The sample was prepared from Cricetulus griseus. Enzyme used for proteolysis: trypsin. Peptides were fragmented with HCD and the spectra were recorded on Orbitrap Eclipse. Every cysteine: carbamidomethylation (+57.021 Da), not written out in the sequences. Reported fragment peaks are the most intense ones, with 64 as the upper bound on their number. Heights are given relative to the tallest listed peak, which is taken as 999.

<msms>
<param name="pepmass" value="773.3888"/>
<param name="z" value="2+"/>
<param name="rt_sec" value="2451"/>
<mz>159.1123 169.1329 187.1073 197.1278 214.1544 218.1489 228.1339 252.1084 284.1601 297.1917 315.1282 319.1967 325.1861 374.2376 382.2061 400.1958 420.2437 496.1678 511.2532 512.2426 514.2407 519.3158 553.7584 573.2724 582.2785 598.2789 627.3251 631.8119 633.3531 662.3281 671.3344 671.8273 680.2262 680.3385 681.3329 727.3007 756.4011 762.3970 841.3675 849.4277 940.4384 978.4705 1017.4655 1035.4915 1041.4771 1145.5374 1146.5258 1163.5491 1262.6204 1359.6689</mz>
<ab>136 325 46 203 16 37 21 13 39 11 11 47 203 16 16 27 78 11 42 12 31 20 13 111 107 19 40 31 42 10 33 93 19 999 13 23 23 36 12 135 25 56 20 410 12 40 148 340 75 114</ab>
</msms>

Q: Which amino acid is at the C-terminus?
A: It is lysine (K).

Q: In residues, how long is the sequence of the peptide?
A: 15 residues long.

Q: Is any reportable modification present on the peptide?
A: No, none.

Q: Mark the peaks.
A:
mz,ion
218.1489,y2 +AK
319.1967,y3 +T
420.2437,y4 +T
519.3158,y5 +V
633.3531,y6 +N
762.3970,y7 +E
849.4277,y8 +S
978.4705,y9 +E
1035.4915,y10 +G
1163.5491,y11 +Q
582.2785,y11(2+)
1262.6204,y12 +V
631.8119,y12(2+)
1359.6689,y13 +P
680.3385,y13(2+)
187.1073,b2 +SV
284.1601,b3 +P
1145.5374,y11-H2O
1146.5258,y11-NH3
573.2724,y11-H2O(2+)
671.3344,y13-H2O(2+)
671.8273,y13-NH3(2+)
159.1123,a2
169.1329,VP-CO internal
197.1278,VP internal
228.1339,VQ internal
315.1282,QGE internal
325.1861,PVQ internal
382.2061,PVQG internal
511.2532,PVQGE internal
598.2789,PVQGES internal

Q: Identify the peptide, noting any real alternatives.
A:
* SVPVQGESENVTTAK	0.99

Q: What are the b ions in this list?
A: b2 and b3.

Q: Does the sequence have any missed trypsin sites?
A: Zero missed sites.